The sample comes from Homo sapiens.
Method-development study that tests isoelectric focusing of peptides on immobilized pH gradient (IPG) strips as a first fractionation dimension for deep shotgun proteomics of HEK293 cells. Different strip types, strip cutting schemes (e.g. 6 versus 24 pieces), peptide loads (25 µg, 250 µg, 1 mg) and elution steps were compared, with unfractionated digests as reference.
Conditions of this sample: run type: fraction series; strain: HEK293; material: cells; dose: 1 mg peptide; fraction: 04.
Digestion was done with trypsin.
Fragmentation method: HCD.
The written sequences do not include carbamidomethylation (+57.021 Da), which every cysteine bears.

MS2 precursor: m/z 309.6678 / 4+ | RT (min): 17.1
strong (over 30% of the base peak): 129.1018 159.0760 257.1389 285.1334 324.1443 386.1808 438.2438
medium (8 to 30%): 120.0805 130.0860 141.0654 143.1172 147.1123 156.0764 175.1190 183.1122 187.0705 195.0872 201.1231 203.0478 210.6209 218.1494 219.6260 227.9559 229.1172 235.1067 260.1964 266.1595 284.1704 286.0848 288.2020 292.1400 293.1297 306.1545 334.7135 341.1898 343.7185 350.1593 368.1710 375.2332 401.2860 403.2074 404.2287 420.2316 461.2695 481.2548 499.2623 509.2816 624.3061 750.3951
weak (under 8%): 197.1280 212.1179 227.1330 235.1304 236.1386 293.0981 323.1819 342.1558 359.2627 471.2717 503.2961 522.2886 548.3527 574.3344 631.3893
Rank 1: HFTILDAPGHK (99%)
Theoretical neutral mass: 1234.6459 Da; Error: -3.0 ppm; Intensity explained: 48%; Residues whose order the peaks leave open: H1-F2
What each peak is: y1 at 147.1123, y2 at 284.1704, y3 at 341.1898, y4 at 438.2438, y4²⁺ at 219.6260, y5 at 509.2816, y6 at 624.3061, b2 at 285.1334, b3 at 386.1808, b4 at 499.2623, y1-H2O at 129.1018, y1-NH3 at 130.0860, y2-H2O at 266.1595, y3-H2O at 323.1819, y4-H2O at 420.2316, b3-H2O at 368.1710, b4-H2O at 481.2548, a2 at 257.1389, a4 at 471.2717, int PGH at 292.1400, Imm-F at 120.0805